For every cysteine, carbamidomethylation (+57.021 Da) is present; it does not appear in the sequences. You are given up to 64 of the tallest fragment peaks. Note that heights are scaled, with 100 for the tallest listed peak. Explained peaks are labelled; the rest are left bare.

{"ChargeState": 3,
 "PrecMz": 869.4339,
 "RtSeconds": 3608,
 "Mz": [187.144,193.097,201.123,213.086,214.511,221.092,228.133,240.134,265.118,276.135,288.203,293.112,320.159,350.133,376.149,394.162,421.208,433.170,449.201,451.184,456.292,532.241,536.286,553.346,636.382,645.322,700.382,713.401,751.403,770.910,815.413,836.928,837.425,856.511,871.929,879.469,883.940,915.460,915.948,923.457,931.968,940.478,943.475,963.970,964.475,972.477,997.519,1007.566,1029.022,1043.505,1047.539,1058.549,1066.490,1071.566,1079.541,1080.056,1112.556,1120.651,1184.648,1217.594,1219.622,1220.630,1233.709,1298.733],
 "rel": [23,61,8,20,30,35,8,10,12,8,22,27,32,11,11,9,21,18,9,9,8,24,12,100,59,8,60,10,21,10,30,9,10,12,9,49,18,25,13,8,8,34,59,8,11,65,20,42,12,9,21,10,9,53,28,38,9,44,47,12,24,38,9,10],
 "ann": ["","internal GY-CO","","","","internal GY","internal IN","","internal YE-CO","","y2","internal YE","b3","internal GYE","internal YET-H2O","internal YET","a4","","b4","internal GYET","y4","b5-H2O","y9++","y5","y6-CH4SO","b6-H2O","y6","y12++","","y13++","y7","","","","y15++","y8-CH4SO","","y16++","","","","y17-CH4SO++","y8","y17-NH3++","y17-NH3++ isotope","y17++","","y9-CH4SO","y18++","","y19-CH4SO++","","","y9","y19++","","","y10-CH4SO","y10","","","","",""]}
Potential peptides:
1. VGYETINSSDDQILKQDM(+15.99)PPALR (prob. 99%)
Modifications: oxidation on M18 | Elemental formula: C111H180N30O40S | Calculated monoisotopic mass: 2605.2694 Da | Mass error: +4.0 ppm | Cleavages seen: 16 of 22 | Protein match: Vinculin (DPMN_012852, A0A9D4N7T8) | Position in protein: 37-59 | Protein's organism: Dreissena polymorpha | Observed mass: 2605.280 Da | Order not shown by the fragments: V1-Y3, S9-D10, Q12-I13, P20-A21, L22-R23

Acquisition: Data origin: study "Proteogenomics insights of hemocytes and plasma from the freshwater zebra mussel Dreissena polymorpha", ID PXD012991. The sample analysed here came from Dreissena polymorpha. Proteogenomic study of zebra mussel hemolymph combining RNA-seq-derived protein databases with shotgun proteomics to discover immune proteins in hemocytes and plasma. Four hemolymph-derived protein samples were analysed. Cleaved with trypsin. For these measurements the instrument was Q Exactive.